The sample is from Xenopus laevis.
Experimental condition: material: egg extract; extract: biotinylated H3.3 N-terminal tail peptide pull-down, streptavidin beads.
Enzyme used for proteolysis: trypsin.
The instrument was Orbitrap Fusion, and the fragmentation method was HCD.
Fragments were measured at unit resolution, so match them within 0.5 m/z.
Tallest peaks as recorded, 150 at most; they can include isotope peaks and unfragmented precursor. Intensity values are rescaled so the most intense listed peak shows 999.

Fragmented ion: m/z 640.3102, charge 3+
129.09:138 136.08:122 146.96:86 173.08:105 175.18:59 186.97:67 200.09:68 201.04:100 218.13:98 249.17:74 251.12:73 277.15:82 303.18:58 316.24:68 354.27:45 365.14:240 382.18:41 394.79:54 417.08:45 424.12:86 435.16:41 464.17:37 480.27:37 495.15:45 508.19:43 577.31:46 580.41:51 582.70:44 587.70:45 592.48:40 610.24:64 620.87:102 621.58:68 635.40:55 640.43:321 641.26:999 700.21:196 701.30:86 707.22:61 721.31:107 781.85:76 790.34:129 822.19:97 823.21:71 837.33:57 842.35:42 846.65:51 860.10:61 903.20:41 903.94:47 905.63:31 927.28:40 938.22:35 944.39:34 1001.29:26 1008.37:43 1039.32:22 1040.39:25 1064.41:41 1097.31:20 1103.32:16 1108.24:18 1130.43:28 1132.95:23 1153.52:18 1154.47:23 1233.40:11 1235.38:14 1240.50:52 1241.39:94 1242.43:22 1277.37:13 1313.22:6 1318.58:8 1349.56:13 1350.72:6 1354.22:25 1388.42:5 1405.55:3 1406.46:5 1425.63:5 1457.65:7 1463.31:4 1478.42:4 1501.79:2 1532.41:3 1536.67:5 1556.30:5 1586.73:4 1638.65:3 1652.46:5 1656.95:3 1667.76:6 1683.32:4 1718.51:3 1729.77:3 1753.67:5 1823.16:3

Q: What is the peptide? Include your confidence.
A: LSDYSISNTTHPADLER
Estimated probability: 99%

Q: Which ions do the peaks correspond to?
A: [(136.08, "Imm-Y"), (173.08, "a2"), (175.18, "y1"), (201.04, "b2"), (316.24, "b3"), (417.08, "y3"), (577.31, "y10++"), (610.24, "b11++"), (620.87, "y11++"), (700.21, "y6"), (701.30, "y6 isotope"), (721.31, "y13++"), (837.33, "y7"), (860.10, "y15++"), (903.20, "y16++"), (938.22, "y8"), (1039.32, "y9"), (1064.41, "b10-H2O"), (1153.52, "y10"), (1240.50, "y11")]

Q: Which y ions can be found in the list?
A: y1, y3, y6, y7, y8, y9, y10, y11, y13, y15 and y16.

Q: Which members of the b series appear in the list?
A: b2, b3 and b11.